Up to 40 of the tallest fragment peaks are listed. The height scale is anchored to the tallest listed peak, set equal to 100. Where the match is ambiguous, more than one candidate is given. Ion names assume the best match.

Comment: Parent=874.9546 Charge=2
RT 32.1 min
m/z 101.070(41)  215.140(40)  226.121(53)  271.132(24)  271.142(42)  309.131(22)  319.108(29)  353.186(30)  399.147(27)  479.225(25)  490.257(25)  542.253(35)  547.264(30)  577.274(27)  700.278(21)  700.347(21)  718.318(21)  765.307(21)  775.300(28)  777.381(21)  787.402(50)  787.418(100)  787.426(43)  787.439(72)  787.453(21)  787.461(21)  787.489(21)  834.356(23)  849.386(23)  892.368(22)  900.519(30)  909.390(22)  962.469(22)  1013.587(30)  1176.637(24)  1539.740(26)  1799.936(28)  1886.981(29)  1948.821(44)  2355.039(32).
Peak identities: [(101.070, "immonium Q"), (215.140, "a2"), (353.186, "b3-18"), (490.257, "y4"), (577.274, "y5"), (718.318, "b6-18"), (787.418, "y7"), (849.386, "b7"), (900.519, "y8"), (962.469, "b8"), (1013.587, "y9"), (1176.637, "y10")]
Leading candidate: ELQDSYLLPISEDKV
Confidence: 90%
Other candidates: nothing close
Precursor error: +3.8 ppm; Share of listed intensity explained: 33%; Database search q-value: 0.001; Protein: Semaphorin-4A (SEMA4A, Q9H3S1); Organism: Homo sapiens; Observed mass: 1747.895 Da; Residues whose order the peaks leave open: E1-S5, P9-I10, E12-V15

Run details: The sample originates from Homo sapiens. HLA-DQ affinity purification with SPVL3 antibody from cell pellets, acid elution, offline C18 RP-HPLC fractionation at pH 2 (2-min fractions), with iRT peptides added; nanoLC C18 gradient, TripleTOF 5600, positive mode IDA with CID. Conditions of this sample: run type: fraction series; strain: IHW09031; material: HLA-homozygous B lymphoblastoid cells; medium: RPMI with 15% fetal bovine serum and sodium pyruvate; extract: HLA-DQ-bound peptides (SPVL3 antibody affinity eluate); fraction: RP-HPLC fraction 23. Take into account that no protease digestion was applied to these peptides. Source instrument: TripleTOF 5600.